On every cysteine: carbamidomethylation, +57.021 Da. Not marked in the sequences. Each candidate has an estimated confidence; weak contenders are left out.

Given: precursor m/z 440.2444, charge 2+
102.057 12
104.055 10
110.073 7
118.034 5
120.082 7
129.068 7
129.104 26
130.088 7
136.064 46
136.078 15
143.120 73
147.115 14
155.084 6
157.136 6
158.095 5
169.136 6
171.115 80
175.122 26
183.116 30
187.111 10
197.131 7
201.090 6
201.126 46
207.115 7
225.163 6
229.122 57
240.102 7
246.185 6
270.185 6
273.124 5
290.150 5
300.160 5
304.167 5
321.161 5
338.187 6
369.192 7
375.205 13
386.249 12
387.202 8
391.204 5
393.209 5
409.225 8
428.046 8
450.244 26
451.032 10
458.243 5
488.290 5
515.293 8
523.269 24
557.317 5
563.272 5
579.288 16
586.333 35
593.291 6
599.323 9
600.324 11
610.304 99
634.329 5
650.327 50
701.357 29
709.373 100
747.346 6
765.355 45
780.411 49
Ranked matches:
* VAVSNAYR (confident, 99%)
Modifications: none
Monoisotopic mass: 878.4610 Da
Precursor error: +15.0 ppm
Share of listed intensity explained: 43%
Source protein: GNAT family N-acetyltransferase (CKN69_08095, A0A5F0MEF1)
Species: Carnobacterium divergens
Neutral mass: 878.474 Da
Interpreted peaks:
136.078 → immonium Y
143.120 → a2
158.095 → y1-NH3
171.115 → b2
175.122 → y1
187.111 → internal VS
270.185 → b3
273.124 → internal SNA
321.161 → y2-NH3
338.187 → y2
409.225 → y3
523.269 → y4
610.304 → y5
709.373 → y6
780.411 → y7

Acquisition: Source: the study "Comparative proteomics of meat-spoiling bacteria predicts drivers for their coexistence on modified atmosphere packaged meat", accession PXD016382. Experimental condition: material: bacterial cells; medium: meat simulation medium; time: exponential growth phase. Peptides were generated by digestion with trypsin. Data were collected with HCD fragmentation on Q Exactive HF-X.